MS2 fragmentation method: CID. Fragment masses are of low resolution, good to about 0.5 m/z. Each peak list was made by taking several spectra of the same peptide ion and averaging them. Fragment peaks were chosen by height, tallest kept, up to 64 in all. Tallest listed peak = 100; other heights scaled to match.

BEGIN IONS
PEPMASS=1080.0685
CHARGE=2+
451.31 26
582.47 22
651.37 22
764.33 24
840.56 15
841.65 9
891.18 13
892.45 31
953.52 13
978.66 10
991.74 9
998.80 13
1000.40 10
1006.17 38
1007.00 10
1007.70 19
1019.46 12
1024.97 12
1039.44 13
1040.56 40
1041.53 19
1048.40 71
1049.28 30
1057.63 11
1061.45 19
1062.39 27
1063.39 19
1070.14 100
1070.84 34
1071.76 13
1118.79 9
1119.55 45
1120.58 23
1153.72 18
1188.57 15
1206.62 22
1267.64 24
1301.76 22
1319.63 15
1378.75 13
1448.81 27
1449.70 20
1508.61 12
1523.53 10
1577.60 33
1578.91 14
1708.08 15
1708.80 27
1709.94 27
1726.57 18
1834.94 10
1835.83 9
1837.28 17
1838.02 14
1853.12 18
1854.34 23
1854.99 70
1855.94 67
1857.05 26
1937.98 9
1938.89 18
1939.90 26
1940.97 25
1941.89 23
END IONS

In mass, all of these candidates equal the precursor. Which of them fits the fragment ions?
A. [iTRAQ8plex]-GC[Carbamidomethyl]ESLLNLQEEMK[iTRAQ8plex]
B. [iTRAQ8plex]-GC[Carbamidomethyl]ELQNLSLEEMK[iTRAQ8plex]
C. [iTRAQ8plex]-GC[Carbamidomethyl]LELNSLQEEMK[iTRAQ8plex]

Select B ([iTRAQ8plex]-GC[Carbamidomethyl]ELQNLSLEEMK[iTRAQ8plex]).

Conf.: 99%
Ion assignments: 451.31 [y1+]; 582.47 [y2+]; 651.37 [b3+]; 764.33 [b4+]; 840.56 [y4+]; 841.65 [y4+ isotope]; 892.45 [b5+]; 953.52 [y5+]; 1040.56 [y6+]; 1041.53 [y6+ isotope]; 1070.84 [parent-H2O++]; 1119.55 [b7+]; 1120.58 [b7+ isotope]; 1153.72 [y7+]; 1188.57 [b8-H2O+]; 1206.62 [b8+]; 1267.64 [y8+]; 1301.76 [b9-H2O+]; 1319.63 [b9+]; 1378.75 [y9-NH3+]; 1448.81 [b10+]; 1449.70 [b10+ isotope]; 1577.60 [b11+]; 1708.80 [b12+]; 1709.94 [b12+ isotope]